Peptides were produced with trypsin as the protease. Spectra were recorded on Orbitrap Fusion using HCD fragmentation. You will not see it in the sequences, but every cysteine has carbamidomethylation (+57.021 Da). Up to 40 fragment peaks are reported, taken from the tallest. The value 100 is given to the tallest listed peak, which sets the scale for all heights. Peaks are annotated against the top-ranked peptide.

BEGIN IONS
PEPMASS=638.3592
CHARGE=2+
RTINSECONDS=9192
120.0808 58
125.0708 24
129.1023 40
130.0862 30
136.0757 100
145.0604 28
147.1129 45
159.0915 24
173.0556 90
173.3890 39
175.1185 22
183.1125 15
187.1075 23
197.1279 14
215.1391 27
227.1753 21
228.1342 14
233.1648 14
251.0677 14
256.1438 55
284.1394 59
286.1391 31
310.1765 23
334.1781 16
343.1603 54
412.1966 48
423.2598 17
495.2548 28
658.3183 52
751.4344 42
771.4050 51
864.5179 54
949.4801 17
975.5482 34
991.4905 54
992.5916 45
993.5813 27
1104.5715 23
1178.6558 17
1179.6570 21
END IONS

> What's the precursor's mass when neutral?
Using (m/z − 1.00728) × 2, the mass is 1274.704 Da.

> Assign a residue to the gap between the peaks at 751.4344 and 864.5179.
It works out to 113.0835, which fits leucine or isoleucine (L/I) (residue mass 113.0841).

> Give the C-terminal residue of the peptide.
Lysine (K).

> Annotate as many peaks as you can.
129.10 y1-18
130.09 y1-17
136.08 Imm-Y
147.11 y1
159.09 Imm-W
256.14 a2
284.14 b2
412.20 b3
423.26 y3
751.43 y6
864.52 y7
975.55 y8-17
1178.66 y9
1179.66 y9 iso1

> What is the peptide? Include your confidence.
PWQISLQYLK
Confidence: 0.99
Runners-up: none close

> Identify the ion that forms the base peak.
Ion: Imm-Y. m/z: 136.0757. Corresponds to the immonium ion of tyrosine.

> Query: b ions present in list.
b2 and b3.

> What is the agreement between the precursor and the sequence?
A theoretical m/z of 638.3584 puts the error at +1.2 ppm.